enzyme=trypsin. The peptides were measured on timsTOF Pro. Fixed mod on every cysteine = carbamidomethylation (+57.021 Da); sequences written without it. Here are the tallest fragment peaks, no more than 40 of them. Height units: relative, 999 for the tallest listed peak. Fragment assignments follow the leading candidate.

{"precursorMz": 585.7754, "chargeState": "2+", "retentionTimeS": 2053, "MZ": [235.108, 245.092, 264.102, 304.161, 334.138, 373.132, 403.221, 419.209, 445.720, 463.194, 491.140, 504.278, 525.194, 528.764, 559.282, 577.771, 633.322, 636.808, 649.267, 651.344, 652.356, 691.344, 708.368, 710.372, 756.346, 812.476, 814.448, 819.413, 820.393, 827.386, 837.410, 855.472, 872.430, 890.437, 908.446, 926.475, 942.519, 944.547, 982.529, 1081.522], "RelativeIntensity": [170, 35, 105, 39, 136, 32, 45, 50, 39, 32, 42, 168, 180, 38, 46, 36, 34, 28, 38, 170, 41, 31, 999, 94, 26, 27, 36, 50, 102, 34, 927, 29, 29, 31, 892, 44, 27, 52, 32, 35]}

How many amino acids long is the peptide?
Residues: 10.

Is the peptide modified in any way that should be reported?
No, nothing to report.

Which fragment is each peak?
304.161: y(2), 504.278: y(4), 651.344: y(5), 708.368: y(6), 837.410: y(7), 419.209: y(7) 2+, 908.446: y(8), 334.138: b(3), 691.344: y(6)-NH3, 890.437: y(8)-H2O, 445.720: y(8)-H2O 2+, 245.092: b(2)-H2O, 649.267: b(6)-H2O, 235.108: a(2)

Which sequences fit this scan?
1) DFAEGFTVER (99%)

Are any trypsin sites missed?
Missed cleavages: none.

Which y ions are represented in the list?
y2, y4, y5, y6, y7 and y8.

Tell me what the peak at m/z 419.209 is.
m/z: 419.209 | Ion: y(7) 2+ | Description: the last 7 residues (EGFTVER), charge 2+